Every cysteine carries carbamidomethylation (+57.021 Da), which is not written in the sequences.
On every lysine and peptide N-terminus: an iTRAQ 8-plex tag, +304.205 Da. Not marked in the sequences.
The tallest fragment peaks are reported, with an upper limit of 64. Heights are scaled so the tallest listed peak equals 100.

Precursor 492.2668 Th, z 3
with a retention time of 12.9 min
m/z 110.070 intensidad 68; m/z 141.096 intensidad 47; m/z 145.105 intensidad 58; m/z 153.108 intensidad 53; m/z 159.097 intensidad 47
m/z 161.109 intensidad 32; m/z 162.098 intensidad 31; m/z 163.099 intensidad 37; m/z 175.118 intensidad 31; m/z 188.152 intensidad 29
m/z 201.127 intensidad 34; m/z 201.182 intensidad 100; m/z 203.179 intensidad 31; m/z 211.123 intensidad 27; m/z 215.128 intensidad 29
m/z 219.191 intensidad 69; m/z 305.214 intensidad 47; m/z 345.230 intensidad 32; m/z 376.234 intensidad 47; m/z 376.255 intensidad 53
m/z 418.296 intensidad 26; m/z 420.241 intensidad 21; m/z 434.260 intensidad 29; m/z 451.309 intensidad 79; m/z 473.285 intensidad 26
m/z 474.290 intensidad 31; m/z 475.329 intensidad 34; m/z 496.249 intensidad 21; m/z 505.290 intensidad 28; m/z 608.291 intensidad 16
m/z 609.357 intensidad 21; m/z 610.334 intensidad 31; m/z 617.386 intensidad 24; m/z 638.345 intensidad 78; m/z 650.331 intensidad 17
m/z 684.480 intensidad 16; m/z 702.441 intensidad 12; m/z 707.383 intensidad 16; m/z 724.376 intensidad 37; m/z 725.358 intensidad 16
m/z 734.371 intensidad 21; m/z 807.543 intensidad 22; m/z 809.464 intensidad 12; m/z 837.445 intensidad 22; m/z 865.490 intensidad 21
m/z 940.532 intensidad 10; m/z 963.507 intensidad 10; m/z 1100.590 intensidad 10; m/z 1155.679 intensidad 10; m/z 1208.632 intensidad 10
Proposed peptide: AFDLGGHQVAR (99%)
Elemental formula: C58[13C]7H103N20[15N]O18 | Share of listed intensity explained: 26% | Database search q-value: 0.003
Peak assignments:
immonium H 110.07
y1 175.12
intact tag 305.21
y3 345.23
b1 376.26
y4 473.29
y5 610.33
b3 638.35
y6-17 650.33
y7 724.38

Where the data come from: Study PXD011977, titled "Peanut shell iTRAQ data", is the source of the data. Origin (species): Arachis hypogaea. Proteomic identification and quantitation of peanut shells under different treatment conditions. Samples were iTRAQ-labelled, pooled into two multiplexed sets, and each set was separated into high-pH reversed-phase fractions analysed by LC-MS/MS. Conditions of this sample: run type: fraction series; material: shell; extract: high-pH reversed-phase peptide fraction; itraq channels: mixed treatment conditions. Proteolysis was carried out with trypsin. Spectrometer: TripleTOF 5600.